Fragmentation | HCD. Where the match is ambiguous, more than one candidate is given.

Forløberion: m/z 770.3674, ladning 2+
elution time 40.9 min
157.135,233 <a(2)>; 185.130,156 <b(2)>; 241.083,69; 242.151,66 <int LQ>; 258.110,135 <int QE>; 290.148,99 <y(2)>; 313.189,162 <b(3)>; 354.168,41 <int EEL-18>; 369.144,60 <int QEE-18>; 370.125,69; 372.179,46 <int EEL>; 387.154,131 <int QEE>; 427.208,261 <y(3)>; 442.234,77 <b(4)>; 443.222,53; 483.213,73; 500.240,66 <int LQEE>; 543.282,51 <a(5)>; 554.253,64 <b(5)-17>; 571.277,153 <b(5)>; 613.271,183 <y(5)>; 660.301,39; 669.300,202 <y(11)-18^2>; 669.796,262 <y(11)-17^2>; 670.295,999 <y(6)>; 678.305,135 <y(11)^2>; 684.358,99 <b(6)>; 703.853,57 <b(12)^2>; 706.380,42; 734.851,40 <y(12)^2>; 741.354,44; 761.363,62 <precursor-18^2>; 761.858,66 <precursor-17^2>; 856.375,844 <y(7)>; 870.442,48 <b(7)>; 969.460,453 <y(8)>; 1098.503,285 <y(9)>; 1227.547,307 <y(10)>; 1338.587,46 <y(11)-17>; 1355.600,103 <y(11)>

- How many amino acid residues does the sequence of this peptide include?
  The peptide has 13 residues.

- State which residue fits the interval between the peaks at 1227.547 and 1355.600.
  Gap of 128.053 observed, consistent with residue mass 128.059 for glutamine (Q).

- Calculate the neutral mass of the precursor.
  1538.720 Da, i.e. (m/z − 1.00728) × 2.

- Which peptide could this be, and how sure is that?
  ALQEELWGGEHRD - 99%